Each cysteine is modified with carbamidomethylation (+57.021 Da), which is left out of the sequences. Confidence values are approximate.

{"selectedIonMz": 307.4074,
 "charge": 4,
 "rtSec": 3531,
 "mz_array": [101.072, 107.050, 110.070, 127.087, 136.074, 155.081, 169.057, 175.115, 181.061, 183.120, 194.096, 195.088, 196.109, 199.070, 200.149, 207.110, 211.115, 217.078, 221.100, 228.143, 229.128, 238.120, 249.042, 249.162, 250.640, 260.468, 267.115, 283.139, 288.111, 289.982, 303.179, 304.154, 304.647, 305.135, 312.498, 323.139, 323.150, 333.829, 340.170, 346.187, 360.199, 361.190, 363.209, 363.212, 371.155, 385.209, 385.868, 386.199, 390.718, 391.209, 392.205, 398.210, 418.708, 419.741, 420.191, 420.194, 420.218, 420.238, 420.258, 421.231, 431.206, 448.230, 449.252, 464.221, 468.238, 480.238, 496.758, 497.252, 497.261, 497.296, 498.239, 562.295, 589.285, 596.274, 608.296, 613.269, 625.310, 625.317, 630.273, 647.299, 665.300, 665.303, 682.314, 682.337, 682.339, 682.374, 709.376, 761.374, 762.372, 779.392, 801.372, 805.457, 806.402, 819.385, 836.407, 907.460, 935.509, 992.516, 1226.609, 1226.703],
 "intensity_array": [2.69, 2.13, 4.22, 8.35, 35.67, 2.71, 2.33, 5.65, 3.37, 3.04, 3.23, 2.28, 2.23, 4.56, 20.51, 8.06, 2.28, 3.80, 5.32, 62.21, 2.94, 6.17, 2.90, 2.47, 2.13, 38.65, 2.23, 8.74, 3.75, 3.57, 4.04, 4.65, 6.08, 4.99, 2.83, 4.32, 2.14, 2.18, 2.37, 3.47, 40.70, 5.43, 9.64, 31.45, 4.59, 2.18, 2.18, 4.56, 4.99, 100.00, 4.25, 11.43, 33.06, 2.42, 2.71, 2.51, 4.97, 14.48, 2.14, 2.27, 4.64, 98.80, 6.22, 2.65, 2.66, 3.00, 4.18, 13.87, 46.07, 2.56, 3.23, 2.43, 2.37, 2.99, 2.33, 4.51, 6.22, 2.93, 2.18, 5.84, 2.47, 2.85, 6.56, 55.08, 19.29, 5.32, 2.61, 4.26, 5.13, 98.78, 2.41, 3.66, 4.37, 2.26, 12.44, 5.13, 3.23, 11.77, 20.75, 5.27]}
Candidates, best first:
  RAYGPGQHGQR (very high)
Modifications: none
Chemical formula: C51H79N21O15
Precursor error: -4.8 ppm
Bonds covered: 8 of 10
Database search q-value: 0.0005
Order not fixed by the main ion series: R1-A2, Q10-R11
Peak identities: 101.072 (imm. Q) | 110.070 (imm. H) | 127.087 (int. GP-CO) | 136.074 (imm. Y) | 155.081 (int. GP) | 195.088 (int. HG) | 196.109 (b3++) | 200.149 (a2) | 211.115 (b2-NH3) | 228.143 (b2) | 260.468 (y7+++) | 283.139 (int. PGQ) | 303.179 (y2) | 304.647 (y5-NH3++) | 333.829 (y9+++) | 360.199 (y3) | 363.212 (a3) | 391.209 (b3) | 418.708 (y8++) | 420.238 (a4) | 431.206 (b4-NH3) | 448.230 (b4) | 480.238 (y4-NH3) | 497.261 (y4) | 608.296 (y5-NH3) | 625.317 (y5) | 665.303 (y6-NH3) | 682.337 (y6) | 762.372 (y7-NH3) | 779.392 (y7) | 819.385 (y8-NH3) | 836.407 (y8) | 1226.609 (precursor)

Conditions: The sample: organism: Helicobacter pylori. Cleavage enzyme: trypsin.